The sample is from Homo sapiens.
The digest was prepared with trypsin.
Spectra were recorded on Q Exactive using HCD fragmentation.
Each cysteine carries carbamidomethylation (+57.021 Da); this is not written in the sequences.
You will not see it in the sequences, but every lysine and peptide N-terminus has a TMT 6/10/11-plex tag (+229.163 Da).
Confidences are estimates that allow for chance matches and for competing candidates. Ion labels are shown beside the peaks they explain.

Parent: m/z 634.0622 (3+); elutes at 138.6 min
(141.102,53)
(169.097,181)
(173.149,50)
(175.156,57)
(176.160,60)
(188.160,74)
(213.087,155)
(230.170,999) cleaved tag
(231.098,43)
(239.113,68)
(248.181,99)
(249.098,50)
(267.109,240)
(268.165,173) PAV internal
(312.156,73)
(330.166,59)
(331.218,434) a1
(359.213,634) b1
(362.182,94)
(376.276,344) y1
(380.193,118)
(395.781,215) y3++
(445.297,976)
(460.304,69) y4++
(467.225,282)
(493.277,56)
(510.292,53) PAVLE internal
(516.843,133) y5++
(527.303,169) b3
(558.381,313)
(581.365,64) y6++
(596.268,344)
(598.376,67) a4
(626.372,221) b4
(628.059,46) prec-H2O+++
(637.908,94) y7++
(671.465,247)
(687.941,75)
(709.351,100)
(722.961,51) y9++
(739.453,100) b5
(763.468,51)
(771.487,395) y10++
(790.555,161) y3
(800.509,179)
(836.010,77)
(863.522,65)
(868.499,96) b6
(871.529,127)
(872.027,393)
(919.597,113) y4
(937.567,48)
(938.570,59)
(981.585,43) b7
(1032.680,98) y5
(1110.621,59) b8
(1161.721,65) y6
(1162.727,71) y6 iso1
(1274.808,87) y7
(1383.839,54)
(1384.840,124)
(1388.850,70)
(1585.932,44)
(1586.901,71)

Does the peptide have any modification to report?
Nope.

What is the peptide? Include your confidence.
EPAVLELEGKK
Conf.: 0.99
Alternatives: none close

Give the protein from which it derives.
Adenylyl cyclase-associated protein 1 (CAP1, Q01518), residues 318 to 328.